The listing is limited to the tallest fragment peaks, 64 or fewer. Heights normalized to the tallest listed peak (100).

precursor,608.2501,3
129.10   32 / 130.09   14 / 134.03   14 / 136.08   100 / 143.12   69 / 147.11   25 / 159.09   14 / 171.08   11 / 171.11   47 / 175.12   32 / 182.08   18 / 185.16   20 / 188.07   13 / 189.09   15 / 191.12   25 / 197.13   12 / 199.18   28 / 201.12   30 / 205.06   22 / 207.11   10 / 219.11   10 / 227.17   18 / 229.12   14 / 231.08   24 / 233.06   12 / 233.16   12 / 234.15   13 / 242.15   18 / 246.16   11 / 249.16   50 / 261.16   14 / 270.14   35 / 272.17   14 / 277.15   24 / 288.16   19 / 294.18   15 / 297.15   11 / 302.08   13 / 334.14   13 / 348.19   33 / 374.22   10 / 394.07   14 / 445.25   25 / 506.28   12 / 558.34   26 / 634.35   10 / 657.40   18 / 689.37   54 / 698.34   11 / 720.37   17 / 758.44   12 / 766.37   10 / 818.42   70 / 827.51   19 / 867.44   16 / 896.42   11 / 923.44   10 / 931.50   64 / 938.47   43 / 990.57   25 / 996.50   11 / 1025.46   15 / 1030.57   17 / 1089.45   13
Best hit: GLAC(+58.01)C(+58.01)AVEMMHM(+15.99)AAPR - tentative
Annotated peaks:
a2	143.12
b2	171.11
y1	175.12
b3	242.15
y2	272.17
y6-64	634.35
y6	698.34
y8-64	896.42
y9-64	1025.46
y9	1089.45

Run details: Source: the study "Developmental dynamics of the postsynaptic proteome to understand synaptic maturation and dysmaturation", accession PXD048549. The study covers Callithrix jacchus and Mus musculus. Postsynaptic density purified by differential and sucrose gradient centrifugation; reduction, carboxymethylation, desalting, trypsin digestion; nano-LC C18 250 min gradient on Q Exactive HF-X, positive mode, top-10 data-dependent acquisition, label-free quantification. The sample: health: normal; time: adult; extract: postsynaptic density fraction. The protein sample was treated with trypsin for digestion. Mass spectrometer: Q Exactive HF-X. Fragmentation method: HCD.